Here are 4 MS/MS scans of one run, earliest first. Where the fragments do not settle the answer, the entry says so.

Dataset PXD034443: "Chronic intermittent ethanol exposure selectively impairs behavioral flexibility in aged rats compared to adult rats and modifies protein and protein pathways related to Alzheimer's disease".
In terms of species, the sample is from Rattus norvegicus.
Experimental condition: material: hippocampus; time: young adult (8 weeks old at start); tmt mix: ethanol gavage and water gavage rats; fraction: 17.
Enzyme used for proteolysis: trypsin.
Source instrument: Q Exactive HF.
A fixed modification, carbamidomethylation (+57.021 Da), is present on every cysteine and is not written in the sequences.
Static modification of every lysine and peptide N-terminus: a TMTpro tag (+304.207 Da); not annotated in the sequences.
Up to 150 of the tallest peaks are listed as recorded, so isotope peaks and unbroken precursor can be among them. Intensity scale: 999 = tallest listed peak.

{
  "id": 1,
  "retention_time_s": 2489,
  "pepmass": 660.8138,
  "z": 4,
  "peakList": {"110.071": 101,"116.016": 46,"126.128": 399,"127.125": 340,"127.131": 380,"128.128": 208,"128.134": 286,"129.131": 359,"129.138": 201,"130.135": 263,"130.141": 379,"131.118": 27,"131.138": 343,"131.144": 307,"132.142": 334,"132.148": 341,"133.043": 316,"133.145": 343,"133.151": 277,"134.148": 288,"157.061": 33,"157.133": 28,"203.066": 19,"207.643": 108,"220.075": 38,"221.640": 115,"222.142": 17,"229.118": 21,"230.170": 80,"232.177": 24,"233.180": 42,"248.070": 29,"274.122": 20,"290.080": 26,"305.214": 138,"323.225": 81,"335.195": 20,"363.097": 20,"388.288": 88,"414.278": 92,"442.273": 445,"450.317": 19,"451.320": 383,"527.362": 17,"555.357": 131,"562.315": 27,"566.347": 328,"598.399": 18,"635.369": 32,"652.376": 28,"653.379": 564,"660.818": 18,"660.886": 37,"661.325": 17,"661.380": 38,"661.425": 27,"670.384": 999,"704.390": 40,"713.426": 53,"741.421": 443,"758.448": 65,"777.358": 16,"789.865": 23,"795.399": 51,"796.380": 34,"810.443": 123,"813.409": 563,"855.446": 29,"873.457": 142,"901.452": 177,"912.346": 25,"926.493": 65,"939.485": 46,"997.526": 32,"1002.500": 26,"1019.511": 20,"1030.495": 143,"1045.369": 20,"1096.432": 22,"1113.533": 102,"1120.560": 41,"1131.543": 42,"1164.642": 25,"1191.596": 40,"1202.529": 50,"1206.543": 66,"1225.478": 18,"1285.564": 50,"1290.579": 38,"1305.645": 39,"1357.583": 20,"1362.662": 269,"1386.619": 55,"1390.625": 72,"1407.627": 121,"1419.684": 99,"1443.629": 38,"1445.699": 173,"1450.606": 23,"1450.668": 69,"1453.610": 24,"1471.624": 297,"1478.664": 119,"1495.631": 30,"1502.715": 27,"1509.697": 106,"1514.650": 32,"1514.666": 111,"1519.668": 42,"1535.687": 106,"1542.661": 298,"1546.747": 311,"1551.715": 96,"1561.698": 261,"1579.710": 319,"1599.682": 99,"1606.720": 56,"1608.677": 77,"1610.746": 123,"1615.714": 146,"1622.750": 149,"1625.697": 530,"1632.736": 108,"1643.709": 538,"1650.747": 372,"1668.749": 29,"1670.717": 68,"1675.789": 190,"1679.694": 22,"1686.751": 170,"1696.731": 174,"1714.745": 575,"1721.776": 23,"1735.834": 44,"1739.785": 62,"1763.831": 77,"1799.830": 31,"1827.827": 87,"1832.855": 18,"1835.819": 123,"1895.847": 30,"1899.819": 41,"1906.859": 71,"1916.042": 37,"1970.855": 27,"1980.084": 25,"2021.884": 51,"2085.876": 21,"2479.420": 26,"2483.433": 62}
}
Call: no peptide assigned

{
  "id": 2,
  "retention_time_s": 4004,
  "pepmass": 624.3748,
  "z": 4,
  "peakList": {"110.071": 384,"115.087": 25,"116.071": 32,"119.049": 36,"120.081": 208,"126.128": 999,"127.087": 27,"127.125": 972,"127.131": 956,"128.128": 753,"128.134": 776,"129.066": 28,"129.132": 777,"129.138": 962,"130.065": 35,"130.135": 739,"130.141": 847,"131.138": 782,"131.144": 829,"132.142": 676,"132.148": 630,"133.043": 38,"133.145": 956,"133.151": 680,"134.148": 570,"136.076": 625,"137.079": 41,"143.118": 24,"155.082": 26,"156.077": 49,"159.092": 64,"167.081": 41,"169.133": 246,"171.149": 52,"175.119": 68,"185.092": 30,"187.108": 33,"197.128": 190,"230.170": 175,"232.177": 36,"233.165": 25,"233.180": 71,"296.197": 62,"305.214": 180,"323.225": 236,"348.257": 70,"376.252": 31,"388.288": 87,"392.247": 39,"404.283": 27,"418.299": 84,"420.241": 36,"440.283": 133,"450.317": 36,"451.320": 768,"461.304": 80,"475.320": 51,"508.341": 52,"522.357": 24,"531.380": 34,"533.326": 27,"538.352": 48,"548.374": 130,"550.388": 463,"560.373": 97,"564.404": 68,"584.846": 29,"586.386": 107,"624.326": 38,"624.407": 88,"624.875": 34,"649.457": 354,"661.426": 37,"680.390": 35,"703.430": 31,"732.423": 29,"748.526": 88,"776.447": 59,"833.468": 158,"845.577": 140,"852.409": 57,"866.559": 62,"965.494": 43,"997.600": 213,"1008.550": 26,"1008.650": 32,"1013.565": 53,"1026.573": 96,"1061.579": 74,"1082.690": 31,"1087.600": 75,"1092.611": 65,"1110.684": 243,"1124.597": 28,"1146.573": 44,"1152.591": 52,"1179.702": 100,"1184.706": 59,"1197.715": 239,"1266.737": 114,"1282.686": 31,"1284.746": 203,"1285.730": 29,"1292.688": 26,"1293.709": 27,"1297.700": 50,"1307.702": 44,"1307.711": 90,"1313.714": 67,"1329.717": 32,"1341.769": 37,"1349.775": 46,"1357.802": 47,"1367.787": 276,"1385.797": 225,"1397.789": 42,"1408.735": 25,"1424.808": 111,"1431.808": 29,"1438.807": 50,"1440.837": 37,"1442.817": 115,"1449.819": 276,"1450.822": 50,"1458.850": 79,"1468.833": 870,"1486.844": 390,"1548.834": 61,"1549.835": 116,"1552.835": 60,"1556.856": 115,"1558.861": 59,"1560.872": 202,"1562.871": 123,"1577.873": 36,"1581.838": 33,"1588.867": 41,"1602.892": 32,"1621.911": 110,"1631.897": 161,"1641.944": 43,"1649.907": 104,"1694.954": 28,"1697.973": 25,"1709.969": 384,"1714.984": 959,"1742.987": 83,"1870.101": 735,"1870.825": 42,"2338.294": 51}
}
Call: KEMLSSTTYPVVVK (99%)
Fragment matches:
- 126.128: reporter ion
- 127.125: reporter ion
- 127.131: reporter ion
- 128.128: reporter ion
- 128.134: reporter ion
- 129.132: reporter ion
- 129.138: reporter ion
- 130.135: reporter ion
- 130.141: reporter ion
- 131.138: reporter ion
- 131.144: reporter ion
- 132.142: reporter ion
- 132.148: reporter ion
- 133.145: reporter ion
- 133.151: reporter ion
- 134.148: reporter ion
- 136.076: immonium Y
- 137.079: immonium Y 13C
- 296.197: int PVV
- 305.214: cleaved tag
- 451.320: y1
- 550.388: y2
- 649.457: y3
- 748.526: y4
- 845.577: y5
- 866.559: b2
- 997.600: b3
- 1008.650: y6
- 1082.690: a4
- 1110.684: b4
- 1179.702: b5-H2O
- 1197.715: b5
- 1266.737: b6-H2O
- 1284.746: b6
- 1357.802: a7
- 1367.787: b7-H2O
- 1385.797: b7
- 1458.850: a8
- 1468.833: b8-H2O
- 1486.844: b8
- 1621.911: a9
- 1631.897: b9-H2O
- 1649.907: b9

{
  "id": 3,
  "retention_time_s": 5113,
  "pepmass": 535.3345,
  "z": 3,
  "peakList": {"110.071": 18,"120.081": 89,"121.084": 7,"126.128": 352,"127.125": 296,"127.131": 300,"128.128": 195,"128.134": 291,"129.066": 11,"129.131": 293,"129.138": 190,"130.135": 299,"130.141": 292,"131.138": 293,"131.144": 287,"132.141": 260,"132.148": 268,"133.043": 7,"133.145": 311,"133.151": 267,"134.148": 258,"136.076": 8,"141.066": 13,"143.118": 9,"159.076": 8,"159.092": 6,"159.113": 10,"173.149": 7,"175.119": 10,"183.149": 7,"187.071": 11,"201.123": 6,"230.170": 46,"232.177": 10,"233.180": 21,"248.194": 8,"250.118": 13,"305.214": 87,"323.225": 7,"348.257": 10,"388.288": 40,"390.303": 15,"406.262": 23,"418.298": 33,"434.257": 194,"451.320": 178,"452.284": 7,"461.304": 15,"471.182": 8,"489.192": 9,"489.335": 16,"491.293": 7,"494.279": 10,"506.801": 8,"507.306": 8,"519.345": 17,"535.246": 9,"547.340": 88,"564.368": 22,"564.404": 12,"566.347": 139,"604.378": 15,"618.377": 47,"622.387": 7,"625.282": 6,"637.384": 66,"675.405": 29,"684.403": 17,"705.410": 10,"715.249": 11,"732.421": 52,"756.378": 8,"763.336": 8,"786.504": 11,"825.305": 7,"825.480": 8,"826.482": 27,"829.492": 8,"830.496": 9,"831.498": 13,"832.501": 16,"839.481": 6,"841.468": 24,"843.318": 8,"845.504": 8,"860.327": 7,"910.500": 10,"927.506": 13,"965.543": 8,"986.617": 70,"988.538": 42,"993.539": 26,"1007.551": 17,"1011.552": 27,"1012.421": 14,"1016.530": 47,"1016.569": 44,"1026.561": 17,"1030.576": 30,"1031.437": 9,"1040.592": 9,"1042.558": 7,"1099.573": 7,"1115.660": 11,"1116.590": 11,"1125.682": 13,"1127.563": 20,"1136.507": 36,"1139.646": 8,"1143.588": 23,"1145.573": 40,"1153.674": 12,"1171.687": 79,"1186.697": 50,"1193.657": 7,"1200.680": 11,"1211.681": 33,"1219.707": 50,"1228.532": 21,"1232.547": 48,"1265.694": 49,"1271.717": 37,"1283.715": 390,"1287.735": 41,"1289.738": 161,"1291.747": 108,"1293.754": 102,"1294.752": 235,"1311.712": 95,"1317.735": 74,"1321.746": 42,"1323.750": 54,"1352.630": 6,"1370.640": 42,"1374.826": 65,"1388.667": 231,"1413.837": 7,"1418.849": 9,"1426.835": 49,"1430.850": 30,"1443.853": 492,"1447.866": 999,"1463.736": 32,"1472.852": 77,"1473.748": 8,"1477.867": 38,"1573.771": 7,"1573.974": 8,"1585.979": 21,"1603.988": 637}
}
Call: unknown

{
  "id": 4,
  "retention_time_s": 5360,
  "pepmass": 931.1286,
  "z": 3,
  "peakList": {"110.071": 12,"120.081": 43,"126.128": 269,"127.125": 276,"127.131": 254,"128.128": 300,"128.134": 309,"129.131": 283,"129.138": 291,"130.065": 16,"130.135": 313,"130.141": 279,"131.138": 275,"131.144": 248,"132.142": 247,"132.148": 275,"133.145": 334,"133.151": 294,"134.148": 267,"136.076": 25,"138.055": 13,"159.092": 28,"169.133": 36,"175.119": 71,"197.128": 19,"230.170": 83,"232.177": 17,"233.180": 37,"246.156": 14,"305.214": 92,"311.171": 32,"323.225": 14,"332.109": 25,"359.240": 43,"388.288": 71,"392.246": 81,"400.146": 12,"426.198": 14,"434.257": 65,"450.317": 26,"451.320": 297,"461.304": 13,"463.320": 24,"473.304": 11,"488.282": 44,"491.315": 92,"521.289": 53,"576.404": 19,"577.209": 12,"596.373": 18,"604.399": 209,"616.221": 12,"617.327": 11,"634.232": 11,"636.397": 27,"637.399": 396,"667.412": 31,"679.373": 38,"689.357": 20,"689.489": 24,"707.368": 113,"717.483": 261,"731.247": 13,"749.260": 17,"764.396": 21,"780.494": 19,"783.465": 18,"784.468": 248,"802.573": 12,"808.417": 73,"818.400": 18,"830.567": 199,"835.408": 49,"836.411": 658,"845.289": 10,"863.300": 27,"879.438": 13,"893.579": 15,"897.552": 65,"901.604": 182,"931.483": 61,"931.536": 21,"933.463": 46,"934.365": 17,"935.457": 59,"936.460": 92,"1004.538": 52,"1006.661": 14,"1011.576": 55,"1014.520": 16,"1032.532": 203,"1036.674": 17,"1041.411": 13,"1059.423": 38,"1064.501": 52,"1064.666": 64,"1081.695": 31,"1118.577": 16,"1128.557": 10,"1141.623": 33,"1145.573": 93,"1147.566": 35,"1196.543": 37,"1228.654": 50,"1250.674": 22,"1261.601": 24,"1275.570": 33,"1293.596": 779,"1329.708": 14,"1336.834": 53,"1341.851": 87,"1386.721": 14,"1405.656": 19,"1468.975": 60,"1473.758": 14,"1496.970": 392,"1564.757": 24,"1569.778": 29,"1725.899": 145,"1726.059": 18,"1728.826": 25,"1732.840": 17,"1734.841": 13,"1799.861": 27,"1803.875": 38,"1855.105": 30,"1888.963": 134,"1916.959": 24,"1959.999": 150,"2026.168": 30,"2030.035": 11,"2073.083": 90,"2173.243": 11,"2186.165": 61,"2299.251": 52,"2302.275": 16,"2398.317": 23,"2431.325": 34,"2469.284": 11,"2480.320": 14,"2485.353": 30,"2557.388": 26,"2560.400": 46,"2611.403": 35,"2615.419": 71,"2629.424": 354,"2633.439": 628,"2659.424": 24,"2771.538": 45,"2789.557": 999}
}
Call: ESWEPVN[Deamidated]NGSGTSEDLFWK (55%); or ESWEPVNN[Deamidated]GSGTSEDLFWK (40%)
Same sequence; the site is what is uncertain.
Fragment matches for the leading candidate:
- 120.081: immonium F
- 126.128: reporter ion
- 127.125: reporter ion
- 127.131: reporter ion
- 128.128: reporter ion
- 128.134: reporter ion
- 129.131: reporter ion
- 129.138: reporter ion
- 130.135: reporter ion
- 130.141: reporter ion
- 131.138: reporter ion
- 131.144: reporter ion
- 132.142: reporter ion
- 132.148: reporter ion
- 133.145: reporter ion
- 133.151: reporter ion
- 134.148: reporter ion
- 159.092: immonium W
- 305.214: cleaved tag
- 332.109: int SED
- 426.198: int PVN[Deamidated]N
- 434.257: b1
- 451.320: y1
- 521.289: b2
- 637.399: y2
- 679.373: a3
- 689.357: b3-H2O
- 707.368: b3
- 784.468: y3
- 808.417: a4
- 818.400: b4-H2O
- 836.411: b4
- 897.552: y4
- 933.463: b5
- 1004.538: a6
- 1014.520: b6-H2O
- 1032.532: b6
- 1141.623: y6
- 1147.566: b7
- 1228.654: y7
- 1261.601: b8
- 1329.708: y8
- 1386.721: y9
- 1405.656: b10
- 1473.758: y10